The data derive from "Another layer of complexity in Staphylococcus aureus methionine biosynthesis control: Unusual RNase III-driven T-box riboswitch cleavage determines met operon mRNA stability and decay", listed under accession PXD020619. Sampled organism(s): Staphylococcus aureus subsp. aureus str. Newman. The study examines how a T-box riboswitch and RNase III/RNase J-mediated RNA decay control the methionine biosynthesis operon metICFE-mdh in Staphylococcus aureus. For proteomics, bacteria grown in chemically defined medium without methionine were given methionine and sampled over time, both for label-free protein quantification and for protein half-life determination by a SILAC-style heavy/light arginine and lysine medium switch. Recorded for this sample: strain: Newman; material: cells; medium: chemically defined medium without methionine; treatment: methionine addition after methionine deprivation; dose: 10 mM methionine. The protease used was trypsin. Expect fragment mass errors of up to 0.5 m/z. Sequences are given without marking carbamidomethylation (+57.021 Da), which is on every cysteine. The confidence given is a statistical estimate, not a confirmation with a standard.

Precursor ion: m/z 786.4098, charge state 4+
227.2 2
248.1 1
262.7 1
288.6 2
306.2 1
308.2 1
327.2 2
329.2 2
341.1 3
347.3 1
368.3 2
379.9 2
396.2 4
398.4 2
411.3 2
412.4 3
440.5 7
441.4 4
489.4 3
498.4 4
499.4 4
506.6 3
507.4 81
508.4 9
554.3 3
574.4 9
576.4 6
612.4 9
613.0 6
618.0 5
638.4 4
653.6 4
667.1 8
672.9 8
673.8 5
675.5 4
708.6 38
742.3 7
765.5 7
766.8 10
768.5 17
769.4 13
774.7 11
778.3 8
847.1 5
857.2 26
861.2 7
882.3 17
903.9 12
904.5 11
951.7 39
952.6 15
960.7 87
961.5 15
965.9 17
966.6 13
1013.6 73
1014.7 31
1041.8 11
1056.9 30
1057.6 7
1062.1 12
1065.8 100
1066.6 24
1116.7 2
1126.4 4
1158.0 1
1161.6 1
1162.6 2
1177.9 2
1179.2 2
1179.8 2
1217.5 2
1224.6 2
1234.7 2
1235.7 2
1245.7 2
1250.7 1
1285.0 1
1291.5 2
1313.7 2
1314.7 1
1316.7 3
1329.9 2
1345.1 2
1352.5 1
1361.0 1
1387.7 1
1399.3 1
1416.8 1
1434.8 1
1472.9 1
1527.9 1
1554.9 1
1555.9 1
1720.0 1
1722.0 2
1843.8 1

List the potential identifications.
SLTGGCPMGPYIVTKDELPLPENVNIVTK
P(correct): 0.99

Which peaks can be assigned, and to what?
574.4 y5; 1013.6 y9; 507.4 y9++; 612.4 y11++ +PL; 576.4 b6; 861.2 b9 +PMG; 618.0 b12++ +PYI; 903.9 b17++; 960.7 b18++ +L; 1065.8 b20++ +PL; 774.7 y21-H2O+++; 341.1 b4-H2O; 398.4 b5-H2O; 951.7 b18-H2O++; 1056.9 b20-H2O++ or b20-NH3++; 1014.7 y9 13C

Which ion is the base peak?
m/z 1065.8 represents b20++, namely the first 20 residues (SLTGGCPMGPYIVTKDELPL), charge 2+.

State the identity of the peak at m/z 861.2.
m/z 861.2 is identified as b9, representing the first 9 residues (SLTGGCPMG), charge 1+.

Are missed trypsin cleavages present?
Total missed: 1 (after K15).